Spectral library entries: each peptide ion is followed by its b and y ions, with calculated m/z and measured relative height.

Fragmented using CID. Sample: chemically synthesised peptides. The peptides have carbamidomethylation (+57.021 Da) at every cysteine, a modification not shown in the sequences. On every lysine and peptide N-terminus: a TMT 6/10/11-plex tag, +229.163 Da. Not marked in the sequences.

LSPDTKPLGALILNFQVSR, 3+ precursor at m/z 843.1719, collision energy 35
343.25 11 b1
361.22 4 y3
375.70 4 y6 2+
430.29 11 b2
489.28 5 y4
527.34 4 b3
545.32 7 y9 2+
550.84 16 b6 2+
599.37 5 b7 2+
609.35 4 y11 2+
636.35 5 y5
642.37 48 b4
655.91 12 b8 2+
665.90 4 y12 2+
684.42 32 b9 2+
714.42 5 y13 2+
719.94 32 b10 2+
743.41 7 b5
750.39 11 y6
776.48 34 b11 2+
833.02 14 b12 2+
863.47 18 y7
889.56 12 b13 2+
893.05 9 y14 2+
943.57 100 y15 2+
946.58 11 b14 2+
976.56 12 y8
1001.09 7 y16 2+
1020.12 5 b15 2+
1049.61 27 y17 2+
1084.15 9 b16 2+
1089.64 14 y9
1093.13 36 y18 2+
1100.67 9 b6
1133.68 4 b17 2+
1160.68 7 y10
1177.20 14 b18 2+
1217.70 12 y11
1310.81 4 b8
1427.84 27 y13

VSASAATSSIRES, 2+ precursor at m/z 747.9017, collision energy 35
329.24 29 b1
339.67 2 y6 2+
391.19 4 y3
416.27 20 b2
487.31 20 b3
504.28 5 y4
504.75 2 y10 2+
574.34 23 b4
591.31 9 y5
630.86 75 b11 2+
645.38 35 b5
678.34 10 y6
695.38 100 b12 2+
716.41 92 b6
779.39 17 y7
817.46 20 b7
850.43 20 y8
904.49 9 b8
921.46 19 y9
991.53 13 b9
1008.50 34 y10
1079.53 25 y11
1104.61 7 b10
1166.56 90 y12

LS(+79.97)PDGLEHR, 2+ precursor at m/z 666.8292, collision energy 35
277.66 1 y4 2+
312.18 36 y2
343.25 8 b1
412.21 93 y7 2+
441.22 6 y3
510.25 22 b2
554.30 6 y4
579.77 4 b8 2+
607.31 3 b3
611.33 89 y5
722.33 59 b4
726.35 3 y6
779.35 3 b5
823.41 100 y7
892.44 10 b6
990.40 3 y8
1021.48 21 b7
1158.54 11 b8

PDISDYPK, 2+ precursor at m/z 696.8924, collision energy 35
376.28 33 y1
442.25 61 b2
473.33 34 y2
555.33 12 b3
636.39 86 y3
642.37 7 b4
751.42 5 y4
757.39 100 b5
838.45 17 y5
920.46 21 b6
951.53 34 y6
1017.51 1 b7
1066.56 2 y7

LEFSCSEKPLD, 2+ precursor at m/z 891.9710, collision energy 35
343.25 6 b1
344.18 2 y3
472.30 15 b2
619.37 8 b3
656.33 1 y9 2+
701.44 17 y4
706.40 27 b4
720.38 100 b8 2+
768.91 13 b9 2+
825.45 46 b10 2+
830.48 3 y5
866.43 3 b5
917.51 5 y6
953.46 6 b6
1077.54 5 y7
1082.50 21 b7
1164.58 8 y8
1311.65 11 y9
1439.76 5 b8
1440.69 11 y10

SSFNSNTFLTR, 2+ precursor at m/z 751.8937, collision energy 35
276.17 9 y2
317.20 36 b1
389.25 14 y3
404.23 32 b2
476.75 14 y8 2+
536.32 45 y4
550.28 14 y9 2+
551.30 45 b3
593.80 9 y10 2+
637.37 50 y5
665.35 82 b4
838.44 64 y7
866.42 68 b6
952.48 77 y8
967.47 77 b7
1099.55 50 y9
1114.54 100 b8
1186.59 100 y10
1227.62 73 b9
1328.67 86 b10

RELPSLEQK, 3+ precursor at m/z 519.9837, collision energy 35
188.64 2 y1 2+
193.64 6 b1 2+
252.67 3 y2 2+
258.16 31 b2 2+
314.70 21 b3 2+
317.19 3 y3 2+
363.23 13 b4 2+
373.73 5 y4 2+
376.28 61 y1
386.27 8 b1
406.75 52 b5 2+
463.29 53 b6 2+
465.78 10 y6 2+
504.33 100 y2
527.81 23 b7 2+
586.84 5 y8 2+
591.84 37 b8 2+
628.40 8 b3
633.38 52 y3
746.46 11 y4
812.48 10 b5
833.49 6 y5
925.57 10 b6
930.55 10 y6
1043.63 10 y7
1054.61 5 b7

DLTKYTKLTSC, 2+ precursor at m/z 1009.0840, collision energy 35
345.20 5 b1
458.28 3 b2
559.33 2 b3
729.92 4 y8 2+
769.48 34 b7 2+
780.45 4 y9 2+
826.02 42 b8 2+
837.47 100 y5
876.55 37 b9 2+
916.59 10 b4
920.06 17 b10 2+
938.52 9 y6
1079.65 9 b5
1101.58 12 y7
1180.70 5 b6
1458.84 4 y8
1559.89 4 y9
1672.97 4 y10